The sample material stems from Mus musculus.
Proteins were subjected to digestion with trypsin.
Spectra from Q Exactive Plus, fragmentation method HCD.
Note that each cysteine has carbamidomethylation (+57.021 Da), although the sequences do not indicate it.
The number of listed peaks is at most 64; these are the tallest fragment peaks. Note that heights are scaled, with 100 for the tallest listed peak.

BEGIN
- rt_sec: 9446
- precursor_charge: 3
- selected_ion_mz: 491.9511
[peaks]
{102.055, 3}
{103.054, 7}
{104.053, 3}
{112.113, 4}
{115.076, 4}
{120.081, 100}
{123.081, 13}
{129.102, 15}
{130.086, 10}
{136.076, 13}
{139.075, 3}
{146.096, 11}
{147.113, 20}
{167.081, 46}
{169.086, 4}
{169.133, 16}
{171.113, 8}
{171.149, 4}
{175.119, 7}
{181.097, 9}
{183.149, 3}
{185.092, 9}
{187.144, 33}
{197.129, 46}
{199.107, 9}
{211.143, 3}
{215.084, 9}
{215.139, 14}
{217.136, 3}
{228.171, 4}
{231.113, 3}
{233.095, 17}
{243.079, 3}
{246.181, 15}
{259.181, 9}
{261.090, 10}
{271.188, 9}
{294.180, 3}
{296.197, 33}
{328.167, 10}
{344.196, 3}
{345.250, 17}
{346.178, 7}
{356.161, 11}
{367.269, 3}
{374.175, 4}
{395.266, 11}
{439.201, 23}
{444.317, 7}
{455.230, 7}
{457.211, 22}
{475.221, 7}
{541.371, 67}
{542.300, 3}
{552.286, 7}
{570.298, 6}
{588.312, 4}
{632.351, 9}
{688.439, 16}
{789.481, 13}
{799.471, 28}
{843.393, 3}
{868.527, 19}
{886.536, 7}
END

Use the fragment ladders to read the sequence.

The precursor at m/z 491.9511 with charge 3+ has a neutral mass of 1472.831 Da.

The y ions, taken from the C-terminus, build up from water plus a proton (19.018):
y1 147.113: +128.095 = K
y2 246.181: +99.068 = V
y3 345.250: +99.069 = V
y4 444.317: +99.067 = V
y5 541.371: +97.054 = P
y6 688.439: +147.068 = F
y7 789.481: +101.042 = T
y8 886.536: +97.055 = P
From the last y ion to the intact peptide (MH+): 587.30 = a stretch that the mass alone does not identify

The b-ion series, read from the N-terminus, with a start of 1.007 (one proton):
b2 261.090: +260.083 = possibly E + M (order not shown)
b3 374.175: +113.085 = L/I
b4 475.221: +101.046 = T
b5 588.312: +113.091 = L/I

From these steps alone: (260.083 Da)LTLPTFPVVVK. Mass does not tell L from I, so L stands for either.

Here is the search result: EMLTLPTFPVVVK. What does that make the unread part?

260.083 Da is EM, whose residues add up to 260.083.
The peptide's calculated mass is 1472.831 Da.

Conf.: secure, 99%
Peak labels:
ion	m/z
y(1)	147.11
y(2)	246.18
y(3)	345.25
y(4)	444.32
y(5)	541.37
y(5)^2	271.19
y(6)	688.44
y(7)	789.48
y(8)	886.54
b(2)	261.09
b(3)	374.18
b(4)	475.22
b(5)	588.31
y(1)-18	129.10
y(1)-17	130.09
y(2)-18	228.17
y(8)-18	868.53
b(2)-18	243.08
b(3)-18	356.16
b(4)-18	457.21
b(5)-18	570.30
a(1)	102.06
a(2)	233.10
a(3)	346.18
int(PV-28)	169.13
int(PT-28)	171.11
int(PT-18)	181.10
int(LP-28)	183.15
int(LT-28)	187.14
int(PV)	197.13
int(PT)	199.11
int(LP)	211.14
int(LT)	215.14
int(PVV)	296.20
int(FPV)	344.20
int(PVVV)	395.27
int(PTFPV)	542.30
M immonium	104.05
F immonium	120.08